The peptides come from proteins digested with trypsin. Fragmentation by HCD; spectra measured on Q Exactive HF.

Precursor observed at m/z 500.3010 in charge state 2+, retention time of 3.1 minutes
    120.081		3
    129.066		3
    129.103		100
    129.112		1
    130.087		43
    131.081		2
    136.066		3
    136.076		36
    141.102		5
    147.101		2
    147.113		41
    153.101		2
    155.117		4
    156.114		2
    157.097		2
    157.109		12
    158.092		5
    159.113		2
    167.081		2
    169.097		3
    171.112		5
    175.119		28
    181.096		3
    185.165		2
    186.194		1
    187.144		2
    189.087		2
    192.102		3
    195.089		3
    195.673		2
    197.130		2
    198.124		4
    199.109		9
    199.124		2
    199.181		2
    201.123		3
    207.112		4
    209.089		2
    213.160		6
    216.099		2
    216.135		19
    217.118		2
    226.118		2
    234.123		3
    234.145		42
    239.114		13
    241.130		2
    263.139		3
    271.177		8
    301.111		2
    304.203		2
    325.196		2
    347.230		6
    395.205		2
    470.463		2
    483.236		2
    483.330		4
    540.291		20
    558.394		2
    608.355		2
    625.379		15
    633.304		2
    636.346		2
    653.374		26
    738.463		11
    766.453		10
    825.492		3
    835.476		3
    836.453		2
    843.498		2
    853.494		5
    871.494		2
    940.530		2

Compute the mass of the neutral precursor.
998.587 Da, found by subtracting 1.00728 from the m/z and multiplying the difference by 2.

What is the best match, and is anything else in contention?
RPASQLLSK
Estimated confidence: firm, 99%

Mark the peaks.
147.113 y1, 234.145 y2, 347.230 y3, 843.498 y8, 325.196 b3, 540.291 b5, 653.374 b6, 766.453 b7, 853.494 b8, 129.103 y1-H2O, 130.087 y1-NH3, 216.135 y2-H2O, 217.118 y2-NH3, 825.492 y8-H2O, 395.205 b4-NH3, 636.346 b6-NH3, 835.476 b8-H2O, 836.453 b8-NH3, 129.112 a1, 625.379 a6, 738.463 a7

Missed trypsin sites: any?
Count: 0.

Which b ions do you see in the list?
b3, b5, b6, b7 and b8.